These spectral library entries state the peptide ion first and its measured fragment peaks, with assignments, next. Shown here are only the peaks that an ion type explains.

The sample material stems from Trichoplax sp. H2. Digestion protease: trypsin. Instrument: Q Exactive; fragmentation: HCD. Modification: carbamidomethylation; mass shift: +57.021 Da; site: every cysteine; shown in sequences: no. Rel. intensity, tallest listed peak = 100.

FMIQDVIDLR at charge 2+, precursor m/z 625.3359
101.071	16	Q immonium
104.053	7	M immonium
120.081	73	F immonium
158.093	5	y(1)-17
175.119	31	y(1)
201.123	35	internal ID-28
229.117	5	internal ID
242.150	19	internal IQ
251.121	100	a(2)
279.116	61	b(2)
288.202	90	y(2)
357.174	8	internal IQD
403.230	6	y(3)
516.309	8	y(4)
615.379	20	y(5)
730.410	45	y(6)
840.453	5	y(7)-18
841.444	18	y(7)-17
858.469	44	y(7)
971.550	39	y(8)
Probability correct: 99%

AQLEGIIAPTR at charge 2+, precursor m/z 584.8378
84.045	21	E-18 immonium
86.097	100	L/I immonium
101.071	11	Q immonium
102.055	5	E immonium
143.118	26	internal GI-28
171.113	5	internal GI
172.108	3	a(2)
175.119	17	y(1)
183.076	25	b(2)-17
199.107	4	internal PT
200.103	71	b(2)
243.133	11	internal LE
300.156	9	internal LEG
313.186	12	b(3)
356.194	5	y(3)-17
373.217	13	y(3)
444.256	15	y(4)
557.339	25	y(5)
670.419	3	y(6)
727.447	34	y(7)
856.483	23	y(8)
969.575	18	y(9)
Probability correct: 99%